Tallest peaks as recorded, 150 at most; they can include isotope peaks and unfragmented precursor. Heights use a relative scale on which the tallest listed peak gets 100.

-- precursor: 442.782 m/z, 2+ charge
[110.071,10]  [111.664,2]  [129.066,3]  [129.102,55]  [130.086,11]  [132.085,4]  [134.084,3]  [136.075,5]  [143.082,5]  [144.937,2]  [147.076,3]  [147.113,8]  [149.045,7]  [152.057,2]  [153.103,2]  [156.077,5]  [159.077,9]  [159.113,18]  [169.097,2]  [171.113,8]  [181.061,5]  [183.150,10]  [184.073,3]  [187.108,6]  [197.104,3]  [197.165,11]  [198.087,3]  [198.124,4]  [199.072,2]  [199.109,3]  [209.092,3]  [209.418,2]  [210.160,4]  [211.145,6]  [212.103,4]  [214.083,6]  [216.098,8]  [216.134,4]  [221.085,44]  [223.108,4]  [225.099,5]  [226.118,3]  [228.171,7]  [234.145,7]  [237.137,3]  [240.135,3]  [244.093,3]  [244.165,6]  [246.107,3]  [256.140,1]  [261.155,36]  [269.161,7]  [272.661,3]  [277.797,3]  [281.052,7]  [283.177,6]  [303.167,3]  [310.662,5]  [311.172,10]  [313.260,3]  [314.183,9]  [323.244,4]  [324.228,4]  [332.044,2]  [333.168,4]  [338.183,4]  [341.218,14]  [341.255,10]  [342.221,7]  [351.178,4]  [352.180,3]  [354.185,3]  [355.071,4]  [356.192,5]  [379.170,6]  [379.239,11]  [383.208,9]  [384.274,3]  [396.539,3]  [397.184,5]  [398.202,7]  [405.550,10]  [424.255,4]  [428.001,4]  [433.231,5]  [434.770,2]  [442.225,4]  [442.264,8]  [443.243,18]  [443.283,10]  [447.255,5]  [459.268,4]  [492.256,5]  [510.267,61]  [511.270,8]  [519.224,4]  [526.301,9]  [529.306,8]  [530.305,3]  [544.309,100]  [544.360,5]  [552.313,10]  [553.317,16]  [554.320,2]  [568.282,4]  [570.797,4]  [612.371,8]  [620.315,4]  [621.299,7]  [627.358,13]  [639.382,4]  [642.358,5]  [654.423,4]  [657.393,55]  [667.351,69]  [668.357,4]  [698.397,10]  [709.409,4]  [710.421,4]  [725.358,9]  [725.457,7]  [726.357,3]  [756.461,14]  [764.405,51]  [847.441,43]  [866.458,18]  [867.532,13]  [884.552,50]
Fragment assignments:
m/z 544.309: y6+
m/z 657.393: y7+
m/z 129.102: y1-H2O+
m/z 884.552: parent+
m/z 756.461: y8+
m/z 130.086: y1-NH3+
m/z 311.172: PGGV internal
m/z 341.255: b3+
m/z 526.301: y6-H2O+
m/z 147.113: y1+
m/z 228.171: b2+
m/z 234.145: y2+
m/z 398.202: PGGVS internal
m/z 211.145: b2-NH3+
m/z 187.108: y4-NH3++
m/z 447.255: y5+
m/z 210.160: b2-H2O+
m/z 216.134: y2-H2O+
m/z 639.382: y7-H2O+
m/z 212.103: PGG internal
m/z 323.244: b3-H2O+
m/z 324.228: b3-NH3+
m/z 313.260: a3+
m/z 272.661: y6++
Top hit: KVIPGGVSK 0.99
Mods: none; Theoretical neutral mass: 883.5491 Da; Explained intensity: 31%; Bond coverage: 6 of 8; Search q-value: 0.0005; Source protein: SET-binding protein (SETBP1, Q9Y6X0); Protein positions: 488-496; Protein's organism: Homo sapiens; Measured neutral mass: 883.549 Da

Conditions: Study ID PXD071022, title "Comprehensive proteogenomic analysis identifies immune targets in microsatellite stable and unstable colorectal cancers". The sample is from Homo sapiens. Recorded for this sample: material: primary tumor tissue (colon); clinical group: gastrointestinal stromal tumor; extract: HLA class I peptides (W6/32 immunoprecipitation). The experiment did not involve protease digestion of the sample. For these measurements the instrument was Orbitrap Ascend.